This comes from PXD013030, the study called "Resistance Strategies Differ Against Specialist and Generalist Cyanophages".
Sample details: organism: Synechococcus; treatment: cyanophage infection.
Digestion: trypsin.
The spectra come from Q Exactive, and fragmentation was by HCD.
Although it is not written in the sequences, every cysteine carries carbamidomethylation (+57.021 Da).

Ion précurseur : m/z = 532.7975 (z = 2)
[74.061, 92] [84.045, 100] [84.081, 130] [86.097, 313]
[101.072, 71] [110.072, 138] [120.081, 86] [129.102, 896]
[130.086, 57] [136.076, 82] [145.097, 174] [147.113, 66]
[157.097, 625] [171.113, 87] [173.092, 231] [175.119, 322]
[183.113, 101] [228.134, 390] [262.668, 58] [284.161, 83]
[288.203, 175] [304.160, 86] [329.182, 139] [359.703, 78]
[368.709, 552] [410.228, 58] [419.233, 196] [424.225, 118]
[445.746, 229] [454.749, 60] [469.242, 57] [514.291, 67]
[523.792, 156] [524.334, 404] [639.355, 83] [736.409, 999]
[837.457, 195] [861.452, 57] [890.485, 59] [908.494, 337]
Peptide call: GVATPDHVIR
P(correct): 99%
Alternatives: n/a
Calculated monoisotopic mass: 1063.5774 Da | Intensity explained: 82% | Bonds covered: 7 of 9 | Neutral mass: 1063.580 Da | Order not fixed by the main ion series: G1-V2, H7-V8
Assignments: imm(T) = 74.061, imm(L/I) = 86.097, imm(H) = 110.072, a2 = 129.102, internal-AT-CO = 145.097, b2 = 157.097, internal-VA = 171.113, internal-AT = 173.092, y1 = 175.119, b3 = 228.134, y2 = 288.203, b4 = 329.182, y6-H2O++ = 359.703, y6++ = 368.709, y7-H2O++ = 410.228, y7++ = 419.233, y8++ = 454.749, precursor-H2O++ = 523.792, y4 = 524.334, y5 = 639.355, y6 = 736.409, y7 = 837.457, y8 = 908.494